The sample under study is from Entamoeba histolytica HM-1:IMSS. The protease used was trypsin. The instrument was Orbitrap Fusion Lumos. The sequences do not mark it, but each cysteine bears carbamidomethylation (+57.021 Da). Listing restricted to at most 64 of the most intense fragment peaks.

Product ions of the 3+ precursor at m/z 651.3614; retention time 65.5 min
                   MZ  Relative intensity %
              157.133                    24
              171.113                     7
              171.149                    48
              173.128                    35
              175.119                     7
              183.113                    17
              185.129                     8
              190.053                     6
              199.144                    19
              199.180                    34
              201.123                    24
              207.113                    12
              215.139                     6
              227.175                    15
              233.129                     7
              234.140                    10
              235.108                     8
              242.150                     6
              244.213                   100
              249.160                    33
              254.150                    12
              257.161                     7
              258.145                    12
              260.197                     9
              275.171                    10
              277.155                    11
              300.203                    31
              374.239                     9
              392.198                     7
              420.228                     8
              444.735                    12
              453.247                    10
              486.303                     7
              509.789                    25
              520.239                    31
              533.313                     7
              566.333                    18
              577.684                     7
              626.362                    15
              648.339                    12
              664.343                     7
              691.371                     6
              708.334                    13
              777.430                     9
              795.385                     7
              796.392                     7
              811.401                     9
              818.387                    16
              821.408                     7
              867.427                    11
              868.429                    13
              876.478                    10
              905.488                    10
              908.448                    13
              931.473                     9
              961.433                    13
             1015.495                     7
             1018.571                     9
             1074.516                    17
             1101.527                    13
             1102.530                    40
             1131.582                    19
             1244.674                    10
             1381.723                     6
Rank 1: VTAVVTHLSLIDDDVVQK [fairly high, 90%]
Mods: none; Molecular formula: C86H146N22O29; Calculated mass: 1951.0626 Da; Explained intensity: 21%; Bond coverage: 8 of 17; From protein: ribose-phosphate diphosphokinase (EHI_035650, C4LXZ5); Location: 264-281; Species: Entamoeba histolytica; Observed mass: 1951.062 Da
Labelled peaks: 275.17 -> y2 +QK | 374.24 -> y3 +V | 818.39 -> y7 | 931.47 -> y8 +I | 1131.58 -> y10 +SL | 1244.67 -> y11 +L | 1381.72 -> y12 +H | 691.37 -> y12^2+ | 876.48 -> y16^2+ | 201.12 -> b2 +VT | 257.16 -> y2-H2O | 258.15 -> y2-NH3 | 183.11 -> b2-H2O | 254.15 -> b3-H2O | 173.13 -> a2